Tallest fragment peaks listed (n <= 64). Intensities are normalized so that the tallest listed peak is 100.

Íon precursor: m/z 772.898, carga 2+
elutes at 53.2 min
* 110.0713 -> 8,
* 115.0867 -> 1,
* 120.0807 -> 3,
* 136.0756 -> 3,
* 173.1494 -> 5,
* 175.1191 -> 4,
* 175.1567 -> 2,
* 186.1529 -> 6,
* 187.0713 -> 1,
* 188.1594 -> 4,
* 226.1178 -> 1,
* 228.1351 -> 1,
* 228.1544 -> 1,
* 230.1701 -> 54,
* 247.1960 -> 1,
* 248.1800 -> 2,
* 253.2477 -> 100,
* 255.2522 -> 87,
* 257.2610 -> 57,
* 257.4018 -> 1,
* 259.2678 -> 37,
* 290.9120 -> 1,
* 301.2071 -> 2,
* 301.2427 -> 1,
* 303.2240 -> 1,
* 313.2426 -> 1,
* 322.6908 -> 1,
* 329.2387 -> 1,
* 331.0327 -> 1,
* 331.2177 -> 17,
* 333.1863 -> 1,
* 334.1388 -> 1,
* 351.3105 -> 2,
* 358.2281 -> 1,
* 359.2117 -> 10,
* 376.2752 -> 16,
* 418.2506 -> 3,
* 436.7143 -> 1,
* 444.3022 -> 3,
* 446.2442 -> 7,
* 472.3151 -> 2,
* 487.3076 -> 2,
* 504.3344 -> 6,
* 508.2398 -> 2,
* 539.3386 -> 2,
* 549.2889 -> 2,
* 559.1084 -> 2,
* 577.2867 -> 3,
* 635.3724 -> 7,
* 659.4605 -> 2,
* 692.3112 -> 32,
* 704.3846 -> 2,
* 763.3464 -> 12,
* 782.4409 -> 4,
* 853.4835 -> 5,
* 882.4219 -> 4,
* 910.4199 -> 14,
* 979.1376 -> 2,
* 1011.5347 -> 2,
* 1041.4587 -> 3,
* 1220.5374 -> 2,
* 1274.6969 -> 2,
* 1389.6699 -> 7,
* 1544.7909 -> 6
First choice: [+229.1629]-ESMDAFMQK[+229.1629]
Conf.: 99%
Other possibilities: none found
Calculated mass: 1543.7780 Da
Share of listed intensity explained: 36%
Backbone bonds with an ion: 8 of 8
Observed mass: 1543.781 Da
Residues the ladder does not order: none
What each peak is:
m/z 120.0807: Imm-F
m/z 230.1701: whole tag
m/z 331.2177: a1
m/z 334.1388: DAF internal
m/z 359.2117: b1
m/z 376.2752: y1
m/z 418.2506: a2
m/z 446.2442: b2
m/z 487.3076: y2-NH3
m/z 504.3344: y2
m/z 549.2889: a3
m/z 577.2867: b3
m/z 635.3724: y3
m/z 692.3112: b4
m/z 763.3464: b5
m/z 782.4409: y4
m/z 853.4835: y5
m/z 882.4219: a6
m/z 910.4199: b6
m/z 1041.4587: b7
m/z 1544.7909: prec

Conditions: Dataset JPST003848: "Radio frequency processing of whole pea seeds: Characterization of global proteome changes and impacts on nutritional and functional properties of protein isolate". The origin of the sample is Lathyrus oleraceus subsp. oleraceus. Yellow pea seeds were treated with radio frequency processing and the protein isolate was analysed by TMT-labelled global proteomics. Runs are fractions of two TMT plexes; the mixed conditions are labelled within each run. Experimental condition: material: seed protein isolate. The digestion used trypsin. Acquisition instrument: Q Exactive.